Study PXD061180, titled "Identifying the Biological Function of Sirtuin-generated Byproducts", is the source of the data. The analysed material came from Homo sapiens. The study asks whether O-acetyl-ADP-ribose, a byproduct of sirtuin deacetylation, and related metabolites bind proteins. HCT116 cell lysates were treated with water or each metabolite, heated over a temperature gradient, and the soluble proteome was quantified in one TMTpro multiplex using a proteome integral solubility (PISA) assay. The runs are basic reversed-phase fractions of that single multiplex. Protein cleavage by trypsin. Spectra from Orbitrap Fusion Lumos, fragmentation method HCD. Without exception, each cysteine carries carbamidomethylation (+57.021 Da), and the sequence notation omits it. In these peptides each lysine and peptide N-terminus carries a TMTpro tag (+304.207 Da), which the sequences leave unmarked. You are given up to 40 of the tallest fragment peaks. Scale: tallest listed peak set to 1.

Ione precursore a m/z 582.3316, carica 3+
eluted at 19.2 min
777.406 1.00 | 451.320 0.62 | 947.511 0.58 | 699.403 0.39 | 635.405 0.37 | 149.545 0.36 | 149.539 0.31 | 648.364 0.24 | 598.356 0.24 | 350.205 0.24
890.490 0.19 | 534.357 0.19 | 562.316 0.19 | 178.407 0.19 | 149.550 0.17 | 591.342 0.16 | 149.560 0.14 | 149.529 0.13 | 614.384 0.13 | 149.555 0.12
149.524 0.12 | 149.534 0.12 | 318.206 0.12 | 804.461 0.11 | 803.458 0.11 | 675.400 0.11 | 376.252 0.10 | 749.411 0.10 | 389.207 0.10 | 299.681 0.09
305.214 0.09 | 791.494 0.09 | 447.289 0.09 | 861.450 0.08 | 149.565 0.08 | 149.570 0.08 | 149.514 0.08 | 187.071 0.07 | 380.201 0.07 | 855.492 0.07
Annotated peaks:
- GE internal, 187.071
- y2^2, 299.681
- intact tag, 305.214
- y3-CH4SO^2, 318.206
- y3^2, 350.205
- b1, 376.252
- b2, 447.289
- y1, 451.320
- y2-CH4SO, 534.357
- b4, 591.342
- y2, 598.356
- y3-CH4SO, 635.405
- b5, 648.364
- y3, 699.403
- a6, 749.411
- b6, 777.406
- y5-CH4SO, 791.494
- y5, 855.492
- b7, 890.490
- b8, 947.511
Rank 1: AAGSGELGVTM(+15.99)K, near certain
Formula: C62[13C]14H131N15[15N]4O24S | Calculated mass: 1743.9686 Da | Error: +2.5 ppm | Cleavages seen: 10 of 11 | Stretches of unproven order: G3-S4